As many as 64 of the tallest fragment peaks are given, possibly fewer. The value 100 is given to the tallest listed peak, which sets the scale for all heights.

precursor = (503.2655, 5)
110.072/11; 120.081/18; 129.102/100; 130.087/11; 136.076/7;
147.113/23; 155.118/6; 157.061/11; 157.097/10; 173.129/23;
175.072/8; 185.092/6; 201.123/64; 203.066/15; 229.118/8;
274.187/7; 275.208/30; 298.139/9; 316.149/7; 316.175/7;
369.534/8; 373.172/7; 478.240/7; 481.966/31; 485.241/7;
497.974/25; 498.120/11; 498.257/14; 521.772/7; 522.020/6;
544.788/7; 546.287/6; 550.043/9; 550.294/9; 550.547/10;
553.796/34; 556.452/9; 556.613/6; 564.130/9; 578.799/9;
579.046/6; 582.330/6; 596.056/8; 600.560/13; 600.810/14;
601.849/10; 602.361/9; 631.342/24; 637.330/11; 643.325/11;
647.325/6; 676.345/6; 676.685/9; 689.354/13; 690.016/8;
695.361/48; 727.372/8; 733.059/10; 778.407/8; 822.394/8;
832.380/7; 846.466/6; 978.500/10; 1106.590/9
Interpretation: LSDIGVEDKSSFKPYSKPGSDKK
ID confidence: firm
Chemical formula: C111H178N28O38
Monoisotopic mass: 2511.2857 Da
Precursor error: +2.2 ppm
Protein match: Zinc finger protein 503 (ZNF503, Q96F45)
Order not fixed by the main ion series: L1-S2, G5-V6, E7-K9, S10-K13, P14-Y15, S16-K17, P18-D21
Peak annotations:
ion	m/z
y1 +K	147.113
y2 +K	275.208
y6	631.342
y6²⁺	316.175
y8 +SK	846.466
y10 +PY	1106.590
y10²⁺	553.796
y10³⁺	369.534
y14²⁺	778.407
y17³⁺ +EDK	643.325
y19³⁺ +GV	695.361
y20³⁺ +I	733.059
b2 +LS	201.123
b3 +D	316.149
y1-H2O	129.102
y1-NH3	130.087
y10-H2O²⁺	544.788
b3-H2O	298.139
a2	173.129
int(SS-H2O)	157.061
int(GV)	157.097
int(SS)	175.072
int(SD)	203.066
int(DI)	229.118
int(EDK)	373.172
imm F	120.081
imm Y	136.076

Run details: Source species: Homo sapiens. The study screens for substrates of the prolyl hydroxylase PHD3 and the asparaginyl hydroxylase FIH in HEK293T cells, using DMOG to trap enzyme-substrate complexes. V5-tagged hydroxylases or an empty vector were overexpressed, with or without DMOG, then immunoprecipitated and analysed by label-free quantitative interaction proteomics. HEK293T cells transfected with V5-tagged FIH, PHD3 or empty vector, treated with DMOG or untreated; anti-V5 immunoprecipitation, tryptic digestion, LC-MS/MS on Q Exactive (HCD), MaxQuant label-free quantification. Sample details: strain: HEK293T; medium: DMEM with 10% fetal calf serum and 2 mM glutamine; method: Q Exactive, HCD, label-free. Proteolysis was carried out with trypsin. The spectra were recorded with HCD fragmentation.